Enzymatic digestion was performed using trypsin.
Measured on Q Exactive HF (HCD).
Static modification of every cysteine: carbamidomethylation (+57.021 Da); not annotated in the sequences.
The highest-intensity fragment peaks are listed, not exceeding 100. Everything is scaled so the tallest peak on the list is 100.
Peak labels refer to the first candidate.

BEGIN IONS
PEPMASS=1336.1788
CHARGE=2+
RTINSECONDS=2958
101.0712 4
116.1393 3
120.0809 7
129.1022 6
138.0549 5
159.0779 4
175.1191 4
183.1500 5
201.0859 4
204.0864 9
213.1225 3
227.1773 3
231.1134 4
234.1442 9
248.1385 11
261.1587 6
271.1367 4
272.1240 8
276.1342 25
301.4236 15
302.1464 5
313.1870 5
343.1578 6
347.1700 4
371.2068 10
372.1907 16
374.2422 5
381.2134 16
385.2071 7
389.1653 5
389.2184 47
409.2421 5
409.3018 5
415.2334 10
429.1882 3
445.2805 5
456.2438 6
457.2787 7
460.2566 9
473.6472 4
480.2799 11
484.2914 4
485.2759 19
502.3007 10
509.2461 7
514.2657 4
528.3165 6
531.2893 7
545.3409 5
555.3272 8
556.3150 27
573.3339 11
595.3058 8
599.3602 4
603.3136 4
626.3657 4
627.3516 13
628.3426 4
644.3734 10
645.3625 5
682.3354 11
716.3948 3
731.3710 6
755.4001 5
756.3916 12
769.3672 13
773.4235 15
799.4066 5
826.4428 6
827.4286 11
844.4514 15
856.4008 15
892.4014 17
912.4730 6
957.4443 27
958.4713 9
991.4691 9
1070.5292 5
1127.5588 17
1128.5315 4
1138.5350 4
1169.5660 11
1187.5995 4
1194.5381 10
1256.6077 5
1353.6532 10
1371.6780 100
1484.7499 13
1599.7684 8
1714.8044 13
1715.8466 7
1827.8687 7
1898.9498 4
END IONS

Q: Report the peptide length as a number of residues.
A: 25 amino acid residues.

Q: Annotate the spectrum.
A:
a1	101.0712
imm F	120.0809
y1-H2O	129.1022
int AE	201.0859
y2	234.1442
a2	248.1385
int FL	261.1587
int AAE	272.1240
b2	276.1342
int PFG	302.1464
int AAEA	343.1578
b3-H2O	371.2068
b3-NH3	372.1907
int FLL	374.2422
y3	381.2134
int LAAE	385.2071
int SSDV	389.1653
b3	389.2184
int IPFG	415.2334
int FLLA	445.2805
y4	480.2799
b4-H2O	484.2914
b4-NH3	485.2759
b4	502.3007
a5	545.3409
b5-H2O	555.3272
b5-NH3	556.3150
b5	573.3339
y5	595.3058
int PFGITS	603.3136
b6-H2O	626.3657
b6-NH3	627.3516
b6	644.3734
y6	682.3354
b7-H2O	755.4001
b7-NH3	756.3916
y7	769.3672
b7	773.4235
b8-H2O	826.4428
b8-NH3	827.4286
b8	844.4514
y8	856.4008
y9	957.4443
y10	1070.5292
y11	1127.5588
b11-H2O	1169.5660
b11	1187.5995
y12-H2O	1256.6077
y13-H2O	1353.6532
y13	1371.6780
y14	1484.7499
y15	1599.7684
y16	1714.8044
y17	1827.8687
y18	1898.9498

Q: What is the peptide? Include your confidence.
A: QFLLAAEAIDDIPFGITSSSDVFSK
Reliability: confident, 99%